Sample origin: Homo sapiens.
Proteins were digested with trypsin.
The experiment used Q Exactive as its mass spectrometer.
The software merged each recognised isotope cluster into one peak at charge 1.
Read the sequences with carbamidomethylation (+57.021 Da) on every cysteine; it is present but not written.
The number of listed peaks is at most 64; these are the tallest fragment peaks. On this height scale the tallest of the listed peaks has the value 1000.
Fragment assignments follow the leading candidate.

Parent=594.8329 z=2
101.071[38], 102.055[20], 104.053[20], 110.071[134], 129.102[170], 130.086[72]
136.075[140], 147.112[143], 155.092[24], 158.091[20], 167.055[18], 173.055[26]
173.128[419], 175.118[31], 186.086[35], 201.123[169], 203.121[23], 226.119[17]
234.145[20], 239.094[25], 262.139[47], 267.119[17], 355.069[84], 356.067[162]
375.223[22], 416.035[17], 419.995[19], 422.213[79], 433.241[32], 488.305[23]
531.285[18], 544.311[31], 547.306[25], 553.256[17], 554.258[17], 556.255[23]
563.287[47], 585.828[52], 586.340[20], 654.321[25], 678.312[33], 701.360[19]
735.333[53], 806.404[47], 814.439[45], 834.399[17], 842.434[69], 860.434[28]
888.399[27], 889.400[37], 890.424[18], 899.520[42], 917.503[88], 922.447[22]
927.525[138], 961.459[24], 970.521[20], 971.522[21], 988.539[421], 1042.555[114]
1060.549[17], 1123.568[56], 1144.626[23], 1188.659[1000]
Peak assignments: {"147.112": "y1 +K", "262.139": "y2 +D", "375.223": "y3 +I", "488.305": "y4 +I", "917.503": "y8", "988.539": "y9 +A", "544.311": "y10²⁺ +V", "201.123": "b2 +TV", "701.360": "b7", "814.439": "b8 +I", "927.525": "b9 +I", "1042.555": "b10 +D", "129.102": "y1-H2O", "130.086": "y1-NH3", "970.521": "y9-H2O", "971.522": "y9-NH3", "173.128": "a2", "585.828": "p-H2O²⁺", "1188.659": "p"}
Best match: TVATGRDIIDK 99%
Mods: none | Elemental formula: C50H89N15O18 | Calculated monoisotopic mass: 1187.6510 Da | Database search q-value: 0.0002 | Protein match: Unconventional myosin-Id (MYO1D, O94832) | Protein positions: 319-329 | Protein's organism: Homo sapiens | Measured neutral mass: 1187.651 Da | Residues whose order the peaks leave open: T4-D7